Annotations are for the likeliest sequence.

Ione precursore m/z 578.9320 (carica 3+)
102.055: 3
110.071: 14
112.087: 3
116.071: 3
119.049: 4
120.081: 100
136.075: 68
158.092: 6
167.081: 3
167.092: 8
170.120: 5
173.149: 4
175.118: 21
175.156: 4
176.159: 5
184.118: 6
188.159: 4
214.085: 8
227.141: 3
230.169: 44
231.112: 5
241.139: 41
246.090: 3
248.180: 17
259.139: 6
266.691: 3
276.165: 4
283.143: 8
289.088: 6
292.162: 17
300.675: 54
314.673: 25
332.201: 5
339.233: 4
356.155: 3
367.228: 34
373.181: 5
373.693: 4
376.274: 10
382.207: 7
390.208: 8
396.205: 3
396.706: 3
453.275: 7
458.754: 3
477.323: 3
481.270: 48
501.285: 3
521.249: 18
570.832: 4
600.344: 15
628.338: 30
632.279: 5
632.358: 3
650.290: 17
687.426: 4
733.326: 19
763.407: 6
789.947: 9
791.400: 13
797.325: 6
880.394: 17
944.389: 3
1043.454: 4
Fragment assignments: 120.081: immonium F | 136.075: immonium Y | 481.270: b2 | 230.169: intact tag | 241.139: b2^2 | 367.228: b1 | 628.338: b3 | 314.673: b3^2 | 175.118: y1 | 733.326: y6-CH4SO | 521.249: y4 | 650.290: y5 | 880.394: y7-CH4SO | 600.344: a3 | 110.071: immonium H | 791.400: b4 | 390.208: y3 | 453.275: a2 | 158.092: y1-NH3 | 184.118: b1^2 | 259.139: y2-NH3 | 797.325: y6 | 763.407: a4 | 632.279: y5-H2O | 373.181: y3-NH3 | 1043.454: y8-CH4SO | 276.165: y2 | 339.233: a1 | 944.389: y7 | 102.055: immonium E | 396.205: b4^2 | 246.090: int MN | 112.087: immonium R-NH3
Match: (tmt)-HNFYFM(ox)EMNTR (confident, 99%)
Mods: a TMT 6/10/11-plex tag on the N-terminus and oxidation on M6 | Molecular formula: C74[13C]4H112N19[15N]O21S2 | Monoisotopic mass: 1733.7857 Da | Precursor mass error: -6.6 ppm | Protein: Methylcrotonoyl-CoA carboxylase subunit alpha, mitochondrial (Mccc1, Q99MR8) | Protein's organism: Mus musculus

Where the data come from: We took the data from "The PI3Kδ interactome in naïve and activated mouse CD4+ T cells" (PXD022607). The sample under study is from Mus musculus. The sample: material: CD4+ T cell blasts; extract: streptavidin affinity purification; mixed: p110δ-AviTag vs control pull-down, unstimulated vs TCR-stimulated. The digesting enzyme was trypsin. The peptide ions were fragmented by HCD; the mass spectrometer was Q Exactive Plus.